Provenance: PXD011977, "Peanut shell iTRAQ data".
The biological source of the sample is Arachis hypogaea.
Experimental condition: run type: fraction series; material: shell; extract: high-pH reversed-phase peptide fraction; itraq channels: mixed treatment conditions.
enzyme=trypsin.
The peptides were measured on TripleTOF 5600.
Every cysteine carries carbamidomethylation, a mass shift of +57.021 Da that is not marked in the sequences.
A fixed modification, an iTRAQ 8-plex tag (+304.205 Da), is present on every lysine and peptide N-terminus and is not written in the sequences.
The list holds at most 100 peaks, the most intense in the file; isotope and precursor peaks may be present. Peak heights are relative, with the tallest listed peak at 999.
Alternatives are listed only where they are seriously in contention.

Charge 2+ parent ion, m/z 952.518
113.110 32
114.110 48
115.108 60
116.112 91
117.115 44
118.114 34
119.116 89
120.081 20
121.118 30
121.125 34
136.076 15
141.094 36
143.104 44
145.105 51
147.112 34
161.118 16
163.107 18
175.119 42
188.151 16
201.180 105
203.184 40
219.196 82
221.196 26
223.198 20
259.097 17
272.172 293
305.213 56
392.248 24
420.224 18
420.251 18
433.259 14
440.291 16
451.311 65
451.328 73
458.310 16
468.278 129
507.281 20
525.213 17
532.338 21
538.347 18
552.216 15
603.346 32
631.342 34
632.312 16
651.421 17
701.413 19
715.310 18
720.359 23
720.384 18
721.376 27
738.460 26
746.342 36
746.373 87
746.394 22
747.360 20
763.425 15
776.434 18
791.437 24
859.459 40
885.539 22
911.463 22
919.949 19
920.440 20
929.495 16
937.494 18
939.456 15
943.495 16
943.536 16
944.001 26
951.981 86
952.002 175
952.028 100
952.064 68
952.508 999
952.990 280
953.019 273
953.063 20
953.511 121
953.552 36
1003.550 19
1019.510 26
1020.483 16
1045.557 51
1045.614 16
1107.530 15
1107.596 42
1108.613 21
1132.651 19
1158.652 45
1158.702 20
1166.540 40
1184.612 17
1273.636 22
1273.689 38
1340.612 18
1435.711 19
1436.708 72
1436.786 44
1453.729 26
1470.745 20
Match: YYDLCFSSLK (confidence 99%)
PTMs: only the fixed ones
Calculated mass: 1903.0011 Da
Explained intensity: 42%
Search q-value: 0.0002
Neutral mass: 1903.021 Da
Peak identities:
952.508 → prec^2
468.278 → b(1)
116.112 → reporter ion
119.116 → reporter ion
746.373 → b(3)
451.311 → y(1)
115.108 → reporter ion
305.213 → whole tag
1045.557 → y(6)
114.110 → reporter ion
1158.652 → y(7)
117.115 → reporter ion
859.459 → b(4)
1166.540 → b(6)
1273.689 → y(8)
118.114 → reporter ion
631.342 → b(2)
603.346 → a(2)
113.110 → reporter ion
121.118 → reporter ion
738.460 → y(4)
944.001 → prec-NH3^2
1453.729 → b(9)
885.539 → y(5)
1435.711 → b(9)-H2O
1340.612 → b(8)
943.495 → prec-H2O^2
136.076 → immonium Y
552.216 → internal-YDLC